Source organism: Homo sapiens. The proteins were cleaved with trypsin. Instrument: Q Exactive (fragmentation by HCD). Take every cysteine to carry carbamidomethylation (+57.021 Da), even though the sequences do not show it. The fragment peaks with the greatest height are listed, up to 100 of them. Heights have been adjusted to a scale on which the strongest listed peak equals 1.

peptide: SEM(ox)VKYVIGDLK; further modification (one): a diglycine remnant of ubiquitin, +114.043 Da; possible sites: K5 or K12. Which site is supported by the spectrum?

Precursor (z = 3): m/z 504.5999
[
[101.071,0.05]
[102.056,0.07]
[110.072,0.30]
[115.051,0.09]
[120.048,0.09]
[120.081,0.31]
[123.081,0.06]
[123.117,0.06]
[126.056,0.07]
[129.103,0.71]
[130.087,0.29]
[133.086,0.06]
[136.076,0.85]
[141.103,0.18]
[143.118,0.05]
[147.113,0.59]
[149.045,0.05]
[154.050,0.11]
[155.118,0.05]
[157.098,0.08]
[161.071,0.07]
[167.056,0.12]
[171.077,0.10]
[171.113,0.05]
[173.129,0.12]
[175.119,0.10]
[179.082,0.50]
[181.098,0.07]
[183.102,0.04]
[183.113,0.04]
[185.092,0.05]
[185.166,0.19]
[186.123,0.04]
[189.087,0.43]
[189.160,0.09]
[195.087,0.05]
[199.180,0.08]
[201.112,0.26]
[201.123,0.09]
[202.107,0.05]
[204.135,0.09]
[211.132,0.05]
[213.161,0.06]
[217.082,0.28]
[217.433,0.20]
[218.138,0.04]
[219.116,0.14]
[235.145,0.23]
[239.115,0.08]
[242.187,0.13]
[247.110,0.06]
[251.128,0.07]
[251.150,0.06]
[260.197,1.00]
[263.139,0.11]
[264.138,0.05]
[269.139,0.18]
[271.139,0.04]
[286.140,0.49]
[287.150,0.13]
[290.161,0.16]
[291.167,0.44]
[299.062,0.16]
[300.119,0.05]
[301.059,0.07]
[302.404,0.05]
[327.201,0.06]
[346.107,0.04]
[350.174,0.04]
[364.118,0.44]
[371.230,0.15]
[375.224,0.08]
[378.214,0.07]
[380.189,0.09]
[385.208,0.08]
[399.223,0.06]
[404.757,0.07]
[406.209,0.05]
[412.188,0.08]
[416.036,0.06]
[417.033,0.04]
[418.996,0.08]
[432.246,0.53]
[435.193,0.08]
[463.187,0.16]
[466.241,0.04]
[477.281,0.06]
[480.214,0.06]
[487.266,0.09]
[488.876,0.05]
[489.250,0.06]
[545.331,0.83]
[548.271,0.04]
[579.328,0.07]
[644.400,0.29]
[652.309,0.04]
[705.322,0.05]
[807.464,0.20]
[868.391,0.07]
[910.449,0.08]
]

The modified residue is K5: SEM(ox)VK(gg)YVIGDLK. K5 fits y1 at 147.113, y2 at 260.197 and y5 at 545.331; the alternative, K12, fails to.

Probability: 0.99
Matched peaks:
y2 260.197
imm Y 136.076
y5 545.331
y1-H2O 129.103
y1 147.113
y4 432.246
internal IGD 286.140
b3 364.118
a2 189.087
y6 644.400
y1-NH3 130.087
b2 217.082
y7 807.464
b4 463.187
y2-H2O 242.187
a4 435.193
internal VIGD 385.208
y3 375.224
b6 868.391
imm E 102.056
internal M(ox)VK(gg) 489.250
internal IGDL 399.223
b5 705.322
b3-CH4SO 300.119
b3-H2O 346.107